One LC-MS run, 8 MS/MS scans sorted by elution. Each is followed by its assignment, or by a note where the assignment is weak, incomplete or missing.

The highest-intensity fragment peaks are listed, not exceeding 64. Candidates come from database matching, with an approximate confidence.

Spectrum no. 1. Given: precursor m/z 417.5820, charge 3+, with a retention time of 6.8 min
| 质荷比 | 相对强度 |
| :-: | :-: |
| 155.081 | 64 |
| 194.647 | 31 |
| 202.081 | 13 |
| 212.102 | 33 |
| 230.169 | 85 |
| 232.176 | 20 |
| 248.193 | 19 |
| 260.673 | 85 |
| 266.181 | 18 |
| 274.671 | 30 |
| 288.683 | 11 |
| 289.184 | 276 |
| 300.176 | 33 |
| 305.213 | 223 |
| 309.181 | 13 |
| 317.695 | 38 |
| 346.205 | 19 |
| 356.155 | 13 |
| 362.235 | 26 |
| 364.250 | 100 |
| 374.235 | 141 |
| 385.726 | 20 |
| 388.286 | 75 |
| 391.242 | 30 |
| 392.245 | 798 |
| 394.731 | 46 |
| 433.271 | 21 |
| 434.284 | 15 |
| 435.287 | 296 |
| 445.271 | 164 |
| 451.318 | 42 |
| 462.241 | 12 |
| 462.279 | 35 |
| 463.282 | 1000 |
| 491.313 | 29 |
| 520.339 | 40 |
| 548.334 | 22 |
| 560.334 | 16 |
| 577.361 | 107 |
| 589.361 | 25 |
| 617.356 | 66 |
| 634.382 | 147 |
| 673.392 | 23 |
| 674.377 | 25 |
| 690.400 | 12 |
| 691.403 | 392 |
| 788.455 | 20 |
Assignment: not identified
Precursor neutral mass: 1249.724 Da

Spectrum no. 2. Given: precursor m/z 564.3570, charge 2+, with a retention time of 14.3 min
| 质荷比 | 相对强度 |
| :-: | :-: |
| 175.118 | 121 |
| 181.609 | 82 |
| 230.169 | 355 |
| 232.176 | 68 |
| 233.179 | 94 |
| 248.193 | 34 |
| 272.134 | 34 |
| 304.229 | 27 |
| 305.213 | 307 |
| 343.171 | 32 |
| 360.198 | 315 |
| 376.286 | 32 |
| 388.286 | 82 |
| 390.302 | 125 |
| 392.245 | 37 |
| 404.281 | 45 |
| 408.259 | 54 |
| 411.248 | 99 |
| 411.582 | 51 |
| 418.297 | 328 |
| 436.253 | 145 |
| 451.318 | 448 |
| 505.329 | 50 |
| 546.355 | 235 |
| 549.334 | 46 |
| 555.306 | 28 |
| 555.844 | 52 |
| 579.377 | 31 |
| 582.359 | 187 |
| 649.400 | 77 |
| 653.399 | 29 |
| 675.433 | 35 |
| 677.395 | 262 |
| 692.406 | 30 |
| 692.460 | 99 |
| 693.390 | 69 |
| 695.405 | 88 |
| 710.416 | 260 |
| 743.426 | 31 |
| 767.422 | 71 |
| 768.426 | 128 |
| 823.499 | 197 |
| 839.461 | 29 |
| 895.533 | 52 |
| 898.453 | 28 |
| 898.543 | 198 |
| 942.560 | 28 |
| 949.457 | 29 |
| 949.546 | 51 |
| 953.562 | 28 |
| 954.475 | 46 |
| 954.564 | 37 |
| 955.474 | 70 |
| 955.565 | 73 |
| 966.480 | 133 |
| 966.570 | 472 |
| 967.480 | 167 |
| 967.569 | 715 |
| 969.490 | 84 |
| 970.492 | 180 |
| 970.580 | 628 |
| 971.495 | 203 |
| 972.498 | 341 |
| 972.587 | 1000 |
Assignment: unassigned
Precursor neutral mass: 1126.699 Da

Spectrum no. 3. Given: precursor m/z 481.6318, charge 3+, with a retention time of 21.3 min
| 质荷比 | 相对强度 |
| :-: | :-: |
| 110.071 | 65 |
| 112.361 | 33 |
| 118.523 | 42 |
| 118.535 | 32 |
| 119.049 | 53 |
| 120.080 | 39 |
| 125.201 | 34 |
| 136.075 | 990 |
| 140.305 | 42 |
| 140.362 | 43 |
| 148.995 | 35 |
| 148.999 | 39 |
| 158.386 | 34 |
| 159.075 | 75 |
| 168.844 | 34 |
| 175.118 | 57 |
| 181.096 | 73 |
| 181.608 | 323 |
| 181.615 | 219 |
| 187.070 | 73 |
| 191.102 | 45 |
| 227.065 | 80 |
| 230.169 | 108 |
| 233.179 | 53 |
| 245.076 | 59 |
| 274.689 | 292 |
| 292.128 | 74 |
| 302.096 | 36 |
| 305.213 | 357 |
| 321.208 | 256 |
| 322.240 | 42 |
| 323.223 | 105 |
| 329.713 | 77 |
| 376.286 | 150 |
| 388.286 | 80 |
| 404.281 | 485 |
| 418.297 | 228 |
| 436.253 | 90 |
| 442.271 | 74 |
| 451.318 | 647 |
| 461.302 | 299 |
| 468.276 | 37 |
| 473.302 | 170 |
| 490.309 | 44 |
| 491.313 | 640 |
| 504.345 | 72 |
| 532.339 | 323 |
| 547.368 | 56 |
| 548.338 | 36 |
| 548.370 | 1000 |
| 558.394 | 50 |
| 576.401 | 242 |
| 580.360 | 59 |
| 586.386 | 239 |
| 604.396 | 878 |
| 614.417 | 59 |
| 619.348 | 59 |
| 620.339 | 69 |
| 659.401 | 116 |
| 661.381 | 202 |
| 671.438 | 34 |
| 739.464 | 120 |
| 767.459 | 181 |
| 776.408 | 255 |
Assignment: (+304.21)-VSLYQPK(+304.21)
Reliability: 90%
Other possibilities: none
Precursor mass error: -3.8 ppm
Organism: Homo sapiens
Precursor neutral mass: 1441.874 Da
Fragment assignments:
- Imm-Y, 136.075
- y2^2, 274.689
- internal YQ, 292.128
- whole tag, 305.213
- a1, 376.286
- b1, 404.281
- y1, 451.318
- y5-NH3^2, 468.276
- b2-H2O, 473.302
- b2, 491.313
- y2, 548.370
- a3, 576.401
- b3-H2O, 586.386
- b3, 604.396
- y3-NH3, 659.401
- a4, 739.464
- b4, 767.459

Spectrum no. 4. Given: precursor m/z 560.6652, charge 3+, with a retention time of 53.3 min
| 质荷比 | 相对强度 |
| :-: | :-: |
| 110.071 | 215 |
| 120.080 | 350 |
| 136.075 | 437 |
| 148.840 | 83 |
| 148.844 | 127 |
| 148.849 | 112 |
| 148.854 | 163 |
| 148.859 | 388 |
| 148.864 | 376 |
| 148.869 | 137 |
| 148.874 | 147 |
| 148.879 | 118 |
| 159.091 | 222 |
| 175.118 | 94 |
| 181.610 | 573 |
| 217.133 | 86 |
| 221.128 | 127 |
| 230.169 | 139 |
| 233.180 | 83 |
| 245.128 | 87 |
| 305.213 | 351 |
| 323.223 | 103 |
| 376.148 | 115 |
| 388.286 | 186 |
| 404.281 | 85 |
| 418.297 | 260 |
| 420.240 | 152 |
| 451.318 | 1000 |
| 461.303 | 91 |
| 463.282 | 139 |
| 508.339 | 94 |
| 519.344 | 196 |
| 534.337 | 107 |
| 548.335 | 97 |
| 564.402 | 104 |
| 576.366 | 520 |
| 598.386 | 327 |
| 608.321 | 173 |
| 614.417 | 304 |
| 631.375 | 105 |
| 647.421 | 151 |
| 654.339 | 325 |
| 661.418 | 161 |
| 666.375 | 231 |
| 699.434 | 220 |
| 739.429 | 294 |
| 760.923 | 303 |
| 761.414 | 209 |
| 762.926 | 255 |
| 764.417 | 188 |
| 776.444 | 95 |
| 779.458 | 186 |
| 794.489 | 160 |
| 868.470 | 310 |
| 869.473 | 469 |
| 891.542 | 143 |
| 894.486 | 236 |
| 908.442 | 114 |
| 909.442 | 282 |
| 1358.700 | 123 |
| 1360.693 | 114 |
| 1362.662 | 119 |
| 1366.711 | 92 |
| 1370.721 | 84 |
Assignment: (+304.21)-GTLYELTFK(+304.21)
Reliability: 95%
Other possibilities: none
Precursor mass error: -3.2 ppm
Organism: Homo sapiens
Precursor neutral mass: 1678.974 Da
Fragment assignments:
- Imm-F, 120.080
- Imm-Y, 136.075
- whole tag, 305.213
- y1, 451.318
- b2, 463.282
- b3, 576.366
- y2, 598.386
- y3, 699.434
- b4, 739.429
- b5, 868.470

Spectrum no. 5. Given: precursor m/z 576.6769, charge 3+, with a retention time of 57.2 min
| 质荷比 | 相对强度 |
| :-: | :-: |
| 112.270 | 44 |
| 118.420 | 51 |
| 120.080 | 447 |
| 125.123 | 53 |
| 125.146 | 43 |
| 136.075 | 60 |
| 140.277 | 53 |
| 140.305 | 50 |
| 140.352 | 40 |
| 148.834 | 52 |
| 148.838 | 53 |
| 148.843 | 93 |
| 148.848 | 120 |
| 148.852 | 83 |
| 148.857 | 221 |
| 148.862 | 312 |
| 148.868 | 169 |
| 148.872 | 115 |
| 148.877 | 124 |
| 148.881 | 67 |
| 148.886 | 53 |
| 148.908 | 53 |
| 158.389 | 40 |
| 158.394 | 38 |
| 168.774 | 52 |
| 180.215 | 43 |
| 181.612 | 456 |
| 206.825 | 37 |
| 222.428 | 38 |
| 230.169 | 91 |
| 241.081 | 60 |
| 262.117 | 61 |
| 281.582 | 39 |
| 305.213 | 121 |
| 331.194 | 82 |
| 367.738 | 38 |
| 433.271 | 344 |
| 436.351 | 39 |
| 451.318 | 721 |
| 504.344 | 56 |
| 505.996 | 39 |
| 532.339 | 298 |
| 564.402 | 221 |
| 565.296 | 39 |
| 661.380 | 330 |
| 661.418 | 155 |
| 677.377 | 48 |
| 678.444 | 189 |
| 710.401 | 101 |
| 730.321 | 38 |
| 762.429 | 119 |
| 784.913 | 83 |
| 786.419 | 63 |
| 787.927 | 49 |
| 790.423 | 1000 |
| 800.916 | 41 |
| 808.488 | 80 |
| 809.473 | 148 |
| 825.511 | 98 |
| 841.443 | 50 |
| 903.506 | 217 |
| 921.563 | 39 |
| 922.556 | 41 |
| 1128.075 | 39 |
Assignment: (+304.21)-QVEEIFNLK(+304.21)
Reliability: 99%
Other possibilities: none
Precursor mass error: -1.5 ppm
Organism: Homo sapiens
Precursor neutral mass: 1727.009 Da
Fragment assignments:
- Imm-F, 120.080
- internal FN, 262.117
- whole tag, 305.213
- b1, 433.271
- y1, 451.318
- a2, 504.344
- b2, 532.339
- y2, 564.402
- b3, 661.380
- y3-NH3, 661.418
- y3, 678.444
- a4, 762.429
- b4, 790.423
- y4-NH3, 808.488
- y4, 825.511
- b5, 903.506
- y5-NH3, 921.563

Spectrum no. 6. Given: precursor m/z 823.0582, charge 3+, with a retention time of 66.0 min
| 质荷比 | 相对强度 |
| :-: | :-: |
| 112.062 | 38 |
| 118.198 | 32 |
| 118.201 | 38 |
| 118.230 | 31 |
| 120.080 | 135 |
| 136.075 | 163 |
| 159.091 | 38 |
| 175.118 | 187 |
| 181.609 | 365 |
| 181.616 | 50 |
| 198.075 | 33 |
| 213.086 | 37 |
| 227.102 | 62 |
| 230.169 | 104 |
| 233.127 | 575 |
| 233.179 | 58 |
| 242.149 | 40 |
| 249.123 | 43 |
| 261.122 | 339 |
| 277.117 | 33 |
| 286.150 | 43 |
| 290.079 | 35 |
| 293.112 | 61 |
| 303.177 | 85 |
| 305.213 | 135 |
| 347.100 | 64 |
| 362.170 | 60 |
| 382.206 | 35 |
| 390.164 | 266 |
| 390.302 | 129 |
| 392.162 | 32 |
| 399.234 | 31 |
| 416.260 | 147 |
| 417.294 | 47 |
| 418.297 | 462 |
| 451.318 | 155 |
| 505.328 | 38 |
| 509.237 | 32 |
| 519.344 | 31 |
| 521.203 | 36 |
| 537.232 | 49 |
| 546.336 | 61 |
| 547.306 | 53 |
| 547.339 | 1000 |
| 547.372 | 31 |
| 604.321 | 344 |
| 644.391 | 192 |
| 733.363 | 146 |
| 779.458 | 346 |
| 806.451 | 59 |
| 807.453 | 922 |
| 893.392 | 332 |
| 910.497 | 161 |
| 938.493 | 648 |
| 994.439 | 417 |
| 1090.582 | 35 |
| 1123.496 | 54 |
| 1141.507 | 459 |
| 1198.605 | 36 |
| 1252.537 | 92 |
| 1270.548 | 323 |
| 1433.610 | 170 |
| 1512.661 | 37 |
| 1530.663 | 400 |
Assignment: unknown
Precursor neutral mass: 2466.153 Da
A peptide near this m/z would explain some peaks: (+304.21)-IEPYMPYEFTC(+57.02)EGMLQR [z=3] - y1 175.118, y2 303.177, y3 416.260, y4 547.306, b2 547.339, y5 604.321, b3 644.391, y6 733.363, b4 807.453, y7 893.392, b5 938.493, y8 994.439, y9 1141.507, y10 1270.548, y11 1433.610, y12 1530.663

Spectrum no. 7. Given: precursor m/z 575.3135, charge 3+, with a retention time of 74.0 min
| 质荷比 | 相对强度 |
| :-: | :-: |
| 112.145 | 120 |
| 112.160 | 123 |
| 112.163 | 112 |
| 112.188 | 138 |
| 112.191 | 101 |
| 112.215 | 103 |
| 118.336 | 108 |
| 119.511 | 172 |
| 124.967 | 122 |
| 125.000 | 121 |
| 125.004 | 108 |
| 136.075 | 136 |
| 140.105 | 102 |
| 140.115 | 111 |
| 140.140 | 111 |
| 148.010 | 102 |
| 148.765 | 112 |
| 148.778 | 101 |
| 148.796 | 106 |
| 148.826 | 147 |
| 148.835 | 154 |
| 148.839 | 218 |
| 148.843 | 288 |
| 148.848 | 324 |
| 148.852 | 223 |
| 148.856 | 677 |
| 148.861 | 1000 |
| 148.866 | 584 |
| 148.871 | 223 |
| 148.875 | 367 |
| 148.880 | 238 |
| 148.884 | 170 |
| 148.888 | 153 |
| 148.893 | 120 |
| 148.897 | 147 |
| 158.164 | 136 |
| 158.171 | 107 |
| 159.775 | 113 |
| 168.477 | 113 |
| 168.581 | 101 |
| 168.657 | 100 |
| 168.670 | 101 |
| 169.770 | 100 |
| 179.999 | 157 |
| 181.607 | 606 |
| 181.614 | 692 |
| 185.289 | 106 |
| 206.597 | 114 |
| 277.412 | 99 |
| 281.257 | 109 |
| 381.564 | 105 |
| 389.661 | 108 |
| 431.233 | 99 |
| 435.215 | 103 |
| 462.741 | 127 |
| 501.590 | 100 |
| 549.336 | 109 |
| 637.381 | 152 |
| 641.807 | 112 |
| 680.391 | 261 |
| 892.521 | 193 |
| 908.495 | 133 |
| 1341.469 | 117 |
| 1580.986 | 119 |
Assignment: unassigned
Precursor neutral mass: 1722.919 Da

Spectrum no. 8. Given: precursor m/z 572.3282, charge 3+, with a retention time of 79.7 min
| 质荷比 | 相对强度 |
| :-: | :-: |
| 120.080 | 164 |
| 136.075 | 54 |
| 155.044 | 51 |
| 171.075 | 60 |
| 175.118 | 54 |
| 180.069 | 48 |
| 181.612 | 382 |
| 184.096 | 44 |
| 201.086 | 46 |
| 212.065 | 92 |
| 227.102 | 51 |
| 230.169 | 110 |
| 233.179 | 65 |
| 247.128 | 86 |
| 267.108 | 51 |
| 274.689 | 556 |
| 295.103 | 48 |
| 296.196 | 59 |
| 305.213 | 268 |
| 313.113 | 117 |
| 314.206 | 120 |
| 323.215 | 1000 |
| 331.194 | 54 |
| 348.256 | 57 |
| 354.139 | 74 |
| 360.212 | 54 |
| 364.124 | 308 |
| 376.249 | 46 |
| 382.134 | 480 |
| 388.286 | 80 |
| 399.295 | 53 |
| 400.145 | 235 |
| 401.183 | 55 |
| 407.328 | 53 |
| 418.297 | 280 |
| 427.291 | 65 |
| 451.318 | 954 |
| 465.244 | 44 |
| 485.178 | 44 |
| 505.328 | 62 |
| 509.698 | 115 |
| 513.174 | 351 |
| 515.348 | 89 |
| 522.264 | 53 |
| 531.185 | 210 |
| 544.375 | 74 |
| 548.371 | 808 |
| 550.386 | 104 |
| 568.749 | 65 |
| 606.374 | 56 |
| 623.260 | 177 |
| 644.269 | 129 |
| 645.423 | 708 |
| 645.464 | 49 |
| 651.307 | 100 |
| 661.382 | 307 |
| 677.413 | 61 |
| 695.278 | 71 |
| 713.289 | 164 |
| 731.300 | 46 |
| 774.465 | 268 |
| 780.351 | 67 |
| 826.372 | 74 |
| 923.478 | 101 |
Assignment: unknown
Precursor neutral mass: 1713.963 Da

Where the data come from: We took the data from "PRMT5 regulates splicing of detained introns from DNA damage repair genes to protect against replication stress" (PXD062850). The origin of the sample is Homo sapiens. Sample details: material: Merkel cell carcinoma cells. Protease: trypsin. Instrument and fragmentation method: Orbitrap Eclipse, HCD.